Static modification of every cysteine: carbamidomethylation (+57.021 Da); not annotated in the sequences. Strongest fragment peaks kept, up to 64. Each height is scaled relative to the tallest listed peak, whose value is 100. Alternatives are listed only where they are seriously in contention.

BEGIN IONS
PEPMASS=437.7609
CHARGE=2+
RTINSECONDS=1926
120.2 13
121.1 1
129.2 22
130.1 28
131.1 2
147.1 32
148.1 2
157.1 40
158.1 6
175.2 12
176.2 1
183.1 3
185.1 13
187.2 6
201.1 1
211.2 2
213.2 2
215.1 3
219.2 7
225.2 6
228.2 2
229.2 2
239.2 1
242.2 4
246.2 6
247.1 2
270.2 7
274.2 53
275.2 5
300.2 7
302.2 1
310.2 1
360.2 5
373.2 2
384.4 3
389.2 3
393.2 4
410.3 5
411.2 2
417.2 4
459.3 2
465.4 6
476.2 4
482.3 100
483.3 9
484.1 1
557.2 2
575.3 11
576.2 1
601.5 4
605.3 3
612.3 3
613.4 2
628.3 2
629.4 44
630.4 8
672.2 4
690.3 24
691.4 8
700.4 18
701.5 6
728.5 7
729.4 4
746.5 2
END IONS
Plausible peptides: {"RIPDFVK": "almost certain"}
Mods: none
Calculated monoisotopic mass: 873.5072 Da
Error: +0.0 ppm
Protein match: Acetolactate synthase (ilvB, I7FZV4)
Interpreted peaks:
120.2 immonium F
129.2 a1 or y1-H2O
130.1 y1-NH3
147.1 y1
228.2 y2-H2O
242.2 a2
246.2 y2
270.2 b2
393.2 y3
465.4 b4-NH3
482.3 b4
483.3 b4 isotope
605.3 y5
612.3 b5-NH3
629.4 b5
630.4 b5 isotope
700.4 y6-H2O or a6
728.5 b6
729.4 b6 isotope

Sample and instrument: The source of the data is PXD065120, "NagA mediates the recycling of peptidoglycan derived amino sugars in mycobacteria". The sample was sourced from Mycolicibacterium smegmatis. Cells grown in 7H9 to OD600 0.8, lysed by lysozyme, bead-beating and sonication; proteins run briefly on SDS-PAGE, in-gel trypsin digestion; nanoLC on Orbitrap Fusion, HCD, label-free. Sample conditions: material: whole cells; medium: Middlebrook 7H9; time: mid-exponential phase (OD600 0.8); genotype: nagA deletion mutant. Proteolysis: trypsin. The data come from Orbitrap Fusion. The fragment scans are low resolution (about ±0.5 m/z).